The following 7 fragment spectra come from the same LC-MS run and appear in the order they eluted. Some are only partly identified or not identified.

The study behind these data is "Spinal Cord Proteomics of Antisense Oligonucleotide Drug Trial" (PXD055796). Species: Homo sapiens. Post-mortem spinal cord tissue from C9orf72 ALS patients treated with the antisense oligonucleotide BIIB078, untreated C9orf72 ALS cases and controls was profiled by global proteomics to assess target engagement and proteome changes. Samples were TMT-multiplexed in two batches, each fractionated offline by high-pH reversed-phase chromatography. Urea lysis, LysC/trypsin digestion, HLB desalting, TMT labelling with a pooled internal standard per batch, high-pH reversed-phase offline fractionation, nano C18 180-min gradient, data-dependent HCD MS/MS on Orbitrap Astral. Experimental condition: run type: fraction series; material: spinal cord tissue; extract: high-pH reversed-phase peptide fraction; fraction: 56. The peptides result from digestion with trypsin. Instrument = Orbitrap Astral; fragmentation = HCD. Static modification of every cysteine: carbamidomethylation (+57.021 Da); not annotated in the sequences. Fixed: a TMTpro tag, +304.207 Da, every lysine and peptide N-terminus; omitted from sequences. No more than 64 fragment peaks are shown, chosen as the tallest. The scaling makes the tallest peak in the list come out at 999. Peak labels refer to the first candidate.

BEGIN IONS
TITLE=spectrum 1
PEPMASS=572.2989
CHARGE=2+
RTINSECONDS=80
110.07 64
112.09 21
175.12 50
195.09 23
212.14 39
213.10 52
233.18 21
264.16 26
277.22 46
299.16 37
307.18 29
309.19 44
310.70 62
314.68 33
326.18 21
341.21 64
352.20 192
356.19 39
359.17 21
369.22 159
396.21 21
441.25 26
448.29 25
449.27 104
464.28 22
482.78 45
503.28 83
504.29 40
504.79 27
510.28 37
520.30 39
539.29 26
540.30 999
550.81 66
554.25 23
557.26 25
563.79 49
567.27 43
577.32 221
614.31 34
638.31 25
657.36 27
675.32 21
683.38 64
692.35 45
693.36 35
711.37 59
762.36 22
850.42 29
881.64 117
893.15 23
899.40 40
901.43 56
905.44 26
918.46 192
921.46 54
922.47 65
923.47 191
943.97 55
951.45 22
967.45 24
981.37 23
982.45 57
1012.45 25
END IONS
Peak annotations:
175.12: y1+
369.22: y3+
577.32: y5+
692.35: y6+
567.27: b2+
638.31: b3+
352.20: y3-NH3+
675.32: y6-NH3+
503.28: b2-CH4SO+
711.37: b4-CH4SO+
540.30: p-CH4SO++
563.79: p-NH3++
110.07: H immonium
112.09: R-NH3 immonium
Peptide call: M[+15.9949]DAHPPR
Confidence in the match: 0.98
Calculated mass: 1142.5827 Da
Explained intensity: 47%

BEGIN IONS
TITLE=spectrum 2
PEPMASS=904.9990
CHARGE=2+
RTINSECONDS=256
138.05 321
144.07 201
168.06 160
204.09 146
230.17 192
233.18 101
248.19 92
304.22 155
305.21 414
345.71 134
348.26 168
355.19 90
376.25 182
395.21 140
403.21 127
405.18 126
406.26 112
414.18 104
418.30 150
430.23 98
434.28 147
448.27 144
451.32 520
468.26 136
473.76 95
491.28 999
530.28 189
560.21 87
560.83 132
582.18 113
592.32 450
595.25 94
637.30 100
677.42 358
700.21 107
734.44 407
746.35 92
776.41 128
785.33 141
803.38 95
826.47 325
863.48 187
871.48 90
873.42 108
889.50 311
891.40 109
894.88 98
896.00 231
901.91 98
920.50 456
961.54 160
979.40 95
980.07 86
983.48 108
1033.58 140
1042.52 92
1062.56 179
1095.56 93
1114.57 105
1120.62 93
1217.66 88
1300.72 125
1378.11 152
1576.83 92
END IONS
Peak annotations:
451.32: y1+
677.42: y3+
734.44: y4+
863.48: y5+
920.50: y6+
1033.58: y7+
1120.62: y8+
1217.66: y9+
376.25: b1+
491.28: b2+
592.32: b3+
776.41: b5+
889.50: b6+
1300.72: y10-H2O+
871.48: b6-H2O+
1114.57: b9-H2O+
348.26: a1+
896.00: p-H2O++
355.19: int(PSLG)
305.21: cleaved tag
Peptide call: ADTPSLGEGPEK
Confidence in the match: 0.99
Calculated mass: 1807.9813 Da
Explained intensity: 49%
Protein's organism: Homo sapiens

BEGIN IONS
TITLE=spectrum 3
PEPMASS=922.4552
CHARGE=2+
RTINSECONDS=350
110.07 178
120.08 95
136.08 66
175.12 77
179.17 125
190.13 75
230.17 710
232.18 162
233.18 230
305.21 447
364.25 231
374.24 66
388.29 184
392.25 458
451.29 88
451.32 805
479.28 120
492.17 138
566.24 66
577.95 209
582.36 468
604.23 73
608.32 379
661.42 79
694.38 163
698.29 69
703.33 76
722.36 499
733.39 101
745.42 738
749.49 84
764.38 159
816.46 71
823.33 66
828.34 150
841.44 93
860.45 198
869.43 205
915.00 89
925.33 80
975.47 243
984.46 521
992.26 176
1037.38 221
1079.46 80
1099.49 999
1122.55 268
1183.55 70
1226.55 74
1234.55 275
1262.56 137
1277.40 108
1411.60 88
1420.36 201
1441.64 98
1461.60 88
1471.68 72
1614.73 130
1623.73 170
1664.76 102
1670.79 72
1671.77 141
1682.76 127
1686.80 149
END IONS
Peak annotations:
175.12: y1+
745.42: y6+
860.45: y7+
975.47: y8+
1122.55: y9+
722.36: b5+
869.43: b6+
984.46: b7+
1099.49: b8+
841.44: a6+
120.08: F immonium
305.21: cleaved tag
Peptide call: GTDSGFDDTLENLR
Confidence in the match: 0.55
Other possibilities: GTDSGDFDTLENLR (0.20)

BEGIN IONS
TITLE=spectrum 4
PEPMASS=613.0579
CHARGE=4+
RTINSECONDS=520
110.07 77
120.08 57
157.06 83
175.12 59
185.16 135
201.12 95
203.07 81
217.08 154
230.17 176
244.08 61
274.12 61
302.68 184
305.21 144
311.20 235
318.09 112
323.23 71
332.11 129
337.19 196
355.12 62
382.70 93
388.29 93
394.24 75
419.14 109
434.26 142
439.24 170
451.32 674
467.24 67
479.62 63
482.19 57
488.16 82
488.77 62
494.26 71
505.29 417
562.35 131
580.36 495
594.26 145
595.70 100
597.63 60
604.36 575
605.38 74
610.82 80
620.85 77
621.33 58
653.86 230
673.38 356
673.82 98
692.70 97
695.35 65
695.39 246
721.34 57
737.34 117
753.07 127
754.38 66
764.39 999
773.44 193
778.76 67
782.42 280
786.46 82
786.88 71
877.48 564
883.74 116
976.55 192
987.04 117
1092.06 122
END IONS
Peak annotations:
451.32: y1+
580.36: y2+
695.39: y3+
782.42: y4+
737.34: y10++
786.88: y11++
434.26: b1+
505.29: b2+
604.36: b3+
764.39: b4+
877.48: b5+
976.55: b6+
562.35: y2-H2O+
201.12: int(LS)
203.07: int(SD)
217.08: int(DT)
274.12: int(CI)
318.09: int(SDD)
332.11: int(DDT)
419.14: int(SDDT)
305.21: cleaved tag
Peptide call: EAVCIVLSDDTCSDEK
Confidence in the match: 0.99
Calculated mass: 2448.2009 Da
Explained intensity: 56%
Protein's organism: Homo sapiens

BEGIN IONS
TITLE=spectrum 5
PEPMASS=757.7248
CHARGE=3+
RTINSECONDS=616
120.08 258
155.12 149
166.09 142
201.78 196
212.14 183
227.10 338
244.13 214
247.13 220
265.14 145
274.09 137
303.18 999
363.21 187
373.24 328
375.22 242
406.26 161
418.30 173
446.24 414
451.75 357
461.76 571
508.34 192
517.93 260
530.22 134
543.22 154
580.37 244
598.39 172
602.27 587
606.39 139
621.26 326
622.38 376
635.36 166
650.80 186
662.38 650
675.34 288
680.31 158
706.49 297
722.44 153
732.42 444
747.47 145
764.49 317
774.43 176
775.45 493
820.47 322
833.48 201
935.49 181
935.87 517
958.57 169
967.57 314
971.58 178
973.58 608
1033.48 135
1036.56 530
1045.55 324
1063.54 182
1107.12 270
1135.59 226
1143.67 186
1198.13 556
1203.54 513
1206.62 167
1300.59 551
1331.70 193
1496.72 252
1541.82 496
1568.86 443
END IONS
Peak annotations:
621.26: y5+
1203.54: y10+
602.27: y10++
1300.59: y11+
650.80: y11++
1496.72: y13+
662.38: b4+
775.45: b5+
971.58: b7+
747.47: a5+
Peptide call: SVNGIPVPPDQLEDMAER
Confidence in the match: 0.90
Calculated mass: 2270.1537 Da
Explained intensity: 20%
Protein's organism: Homo sapiens

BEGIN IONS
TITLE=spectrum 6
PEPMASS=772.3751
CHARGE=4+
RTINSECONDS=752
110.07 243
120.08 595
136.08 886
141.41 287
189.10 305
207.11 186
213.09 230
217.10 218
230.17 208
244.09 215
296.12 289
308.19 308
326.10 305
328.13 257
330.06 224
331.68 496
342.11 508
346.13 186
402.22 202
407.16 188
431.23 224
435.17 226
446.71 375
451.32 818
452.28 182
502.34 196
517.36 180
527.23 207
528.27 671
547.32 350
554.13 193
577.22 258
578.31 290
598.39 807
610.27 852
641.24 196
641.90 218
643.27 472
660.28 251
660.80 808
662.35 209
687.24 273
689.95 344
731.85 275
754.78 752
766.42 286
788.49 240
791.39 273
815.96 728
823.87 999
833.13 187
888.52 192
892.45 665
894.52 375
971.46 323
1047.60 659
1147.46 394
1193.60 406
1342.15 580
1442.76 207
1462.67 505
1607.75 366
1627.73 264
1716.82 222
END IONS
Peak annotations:
451.32: y1+
598.39: y2+
547.32: b2+
662.35: b3+
791.39: b4+
892.45: b5+
1607.75: b11+
1462.67: b10-NH3+
346.13: int(DET)
407.16: int(NEY)
120.08: F immonium
136.08: Y immonium
Peptide call: NQDETEDTELQGMNEYLSSFK
Confidence in the match: 0.90
Calculated mass: 3085.4683 Da
Explained intensity: 25%
Protein's organism: Homo sapiens

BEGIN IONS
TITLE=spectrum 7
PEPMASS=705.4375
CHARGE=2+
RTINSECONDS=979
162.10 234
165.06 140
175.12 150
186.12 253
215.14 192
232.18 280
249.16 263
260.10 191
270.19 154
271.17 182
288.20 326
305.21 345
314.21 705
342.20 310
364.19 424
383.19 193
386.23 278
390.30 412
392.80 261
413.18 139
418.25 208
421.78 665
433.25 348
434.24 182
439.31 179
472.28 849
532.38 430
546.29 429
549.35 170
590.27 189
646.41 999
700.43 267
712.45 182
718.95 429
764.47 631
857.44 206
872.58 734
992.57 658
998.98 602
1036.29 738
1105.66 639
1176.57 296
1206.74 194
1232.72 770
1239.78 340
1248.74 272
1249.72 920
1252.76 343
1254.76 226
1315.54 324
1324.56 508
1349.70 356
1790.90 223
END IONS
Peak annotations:
175.12: y1+
288.20: y2+
764.47: y6+
992.57: y8+
646.41: b3+
872.58: b5+
270.19: y2-H2O+
271.17: y2-NH3+
434.24: y3-NH3+
390.30: a1+
314.21: int(ILS)
342.20: int(LDI)
364.19: int(LSY)
305.21: cleaved tag
Peptide call: LLDILSYLR
Confidence in the match: 0.98
Calculated mass: 1408.8614 Da
Explained intensity: 31%
Protein's organism: Homo sapiens